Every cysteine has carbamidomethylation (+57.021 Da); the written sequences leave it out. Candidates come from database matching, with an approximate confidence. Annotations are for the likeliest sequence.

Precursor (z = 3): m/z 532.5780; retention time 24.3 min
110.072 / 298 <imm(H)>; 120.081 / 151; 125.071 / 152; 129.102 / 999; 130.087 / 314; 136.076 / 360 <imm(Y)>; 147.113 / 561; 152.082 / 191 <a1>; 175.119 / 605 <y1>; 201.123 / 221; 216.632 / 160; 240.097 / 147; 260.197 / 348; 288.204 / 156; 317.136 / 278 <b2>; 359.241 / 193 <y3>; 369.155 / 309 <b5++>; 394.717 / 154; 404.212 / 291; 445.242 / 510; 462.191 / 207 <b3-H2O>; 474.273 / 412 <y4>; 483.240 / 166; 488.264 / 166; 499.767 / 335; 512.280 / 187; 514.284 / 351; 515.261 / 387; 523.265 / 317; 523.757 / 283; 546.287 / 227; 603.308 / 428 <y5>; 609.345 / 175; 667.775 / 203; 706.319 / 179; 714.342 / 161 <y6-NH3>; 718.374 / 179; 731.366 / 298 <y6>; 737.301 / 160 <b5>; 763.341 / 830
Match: (ac)-HHYEQQQEDLAR
How sure: moderate
Other contenders: none
Precursor neutral mass: 1594.712 Da

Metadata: Sample source (organism): Mus musculus. Sample details: strain: C57BL/6; material: jejunum enterocytes. Peptides were produced with trypsin as the protease. The technique used to fragment the peptides was HCD.